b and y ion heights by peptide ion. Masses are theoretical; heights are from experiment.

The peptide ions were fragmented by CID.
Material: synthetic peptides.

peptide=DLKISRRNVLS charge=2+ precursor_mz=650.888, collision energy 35
357.213; 1 <b3> | 435.269; 2 <b7²⁺> | 470.297; 4 <b4> | 472.785; 2 <y8²⁺> | 492.291; 5 <b8²⁺> |
536.833; 6 <y9²⁺> | 541.825; 9 <b9²⁺> | 588.346; 8 <y5> | 593.375; 100 <y10²⁺> | 598.367; 31 <b10²⁺> |
713.430; 2 <b6> | 744.448; 1 <y6> | 831.480; 1 <y7> | 944.564; 2 <y8>

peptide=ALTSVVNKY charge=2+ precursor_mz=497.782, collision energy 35
182.081; 49 <y1> | 185.128; 20 <b2> | 286.176; 11 <b3> | 310.176; 16 <y2> | 355.198; 8 <y6²⁺> |
373.208; 4 <b4> | 405.721; 28 <y7²⁺> | 407.245; 37 <b8²⁺> | 424.219; 49 <y3> | 462.263; 7 <y8²⁺> |
472.277; 53 <b5> | 523.287; 86 <y4> | 571.345; 17 <b6> | 622.356; 12 <y5> | 685.388; 9 <b7> |
709.388; 24 <y6> | 810.436; 75 <y7> | 813.483; 100 <b8>

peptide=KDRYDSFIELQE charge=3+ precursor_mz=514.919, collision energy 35
148.060; 2 <y1> | 276.119; 2 <y2> | 577.777; 9 <b9²⁺> | 634.320; 19 <b10²⁺> | 698.349; 100 <b11²⁺> |
778.398; 1 <y6> | 865.430; 6 <y7>

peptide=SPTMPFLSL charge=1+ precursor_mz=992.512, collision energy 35
332.218; 6 <y3> | 417.180; 3 <b4> | 514.233; 5 <b5> | 576.339; 100 <y5> | 661.301; 9 <b6> |
707.380; 13 <y6> | 774.385; 42 <b7> | 808.427; 2 <y7> | 861.417; 44 <b8> | 905.480; 2 <y8>

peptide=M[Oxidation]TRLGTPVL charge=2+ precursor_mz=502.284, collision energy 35
328.223; 37 <y3> | 378.242; 19 <y7²⁺> | 387.202; 26 <b7²⁺> | 405.191; 5 <b3> | 429.271; 4 <y4> |
436.737; 100 <b8²⁺> | 486.292; 1 <y5> | 518.276; 2 <b4> | 575.297; 3 <b5> | 599.376; 3 <y6> |
676.345; 54 <b6> | 755.477; 2 <y7> | 872.466; 11 <b8>

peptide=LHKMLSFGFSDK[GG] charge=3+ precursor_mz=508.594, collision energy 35
251.150; 23 <b2> | 261.156; 35 <y1> | 312.189; 4 <b5²⁺> | 376.183; 12 <y2> | 379.245; 4 <b3> |
407.690; 8 <y6²⁺> | 429.239; 19 <b7²⁺> | 451.206; 12 <y7²⁺> | 457.749; 12 <b8²⁺> | 463.215; 23 <y3> |
531.284; 19 <b9²⁺> | 574.800; 12 <b10²⁺> | 610.283; 15 <y4> | 623.370; 27 <b5> | 632.313; 100 <b11²⁺> |
637.316; 19 <y10²⁺> | 667.305; 19 <y5> | 705.845; 69 <y11²⁺> | 710.402; 8 <b6>

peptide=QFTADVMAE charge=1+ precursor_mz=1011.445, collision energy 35
350.138; 2 <y3> | 377.182; 2 <b3> | 448.219; 2 <b4> | 449.206; 3 <y4> | 563.246; 7 <b5> |
564.233; 5 <y5> | 635.271; 8 <y6> | 662.314; 31 <b6> | 736.318; 23 <y7> | 793.355; 100 <b7> |
864.392; 89 <b8> | 883.387; 1 <y8>